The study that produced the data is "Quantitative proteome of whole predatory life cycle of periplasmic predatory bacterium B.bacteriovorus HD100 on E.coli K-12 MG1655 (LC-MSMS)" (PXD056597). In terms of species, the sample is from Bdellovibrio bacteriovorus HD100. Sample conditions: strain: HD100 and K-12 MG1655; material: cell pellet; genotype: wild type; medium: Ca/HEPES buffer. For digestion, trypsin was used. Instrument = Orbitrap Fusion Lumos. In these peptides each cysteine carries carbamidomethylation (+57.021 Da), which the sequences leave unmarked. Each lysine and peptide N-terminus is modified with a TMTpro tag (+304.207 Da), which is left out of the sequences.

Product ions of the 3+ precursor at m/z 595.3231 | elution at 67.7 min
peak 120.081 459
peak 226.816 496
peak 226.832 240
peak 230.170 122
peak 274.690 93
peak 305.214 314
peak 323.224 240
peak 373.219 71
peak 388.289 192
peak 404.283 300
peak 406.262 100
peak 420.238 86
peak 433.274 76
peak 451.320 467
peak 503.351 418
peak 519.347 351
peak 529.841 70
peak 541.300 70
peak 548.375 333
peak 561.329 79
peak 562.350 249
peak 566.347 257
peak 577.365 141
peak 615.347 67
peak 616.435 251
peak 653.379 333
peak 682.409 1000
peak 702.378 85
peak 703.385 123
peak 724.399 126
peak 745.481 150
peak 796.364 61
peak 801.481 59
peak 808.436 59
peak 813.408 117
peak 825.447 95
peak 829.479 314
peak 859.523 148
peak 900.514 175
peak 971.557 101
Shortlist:
#1 TLYFAACSDK | 0.99
Modifications: only the fixed ones; Molecular formula: C68[13C]14H128N14[15N]4O23S; Precursor error: +0.2 ppm; Explained intensity: 48%; Backbone bonds with an ion: 9 of 9; Organism: Bdellovibrio bacteriovorus; Measured neutral mass: 1782.947 Da
Fragment annotation: 120.08 immonium F, 305.21 cleaved tag, 406.26 b1, 451.32 y1, 519.35 b2, 566.35 y2, 653.38 y3, 682.41 b3, 801.48 a4, 813.41 y4, 829.48 b4, 900.51 b5, 971.56 b6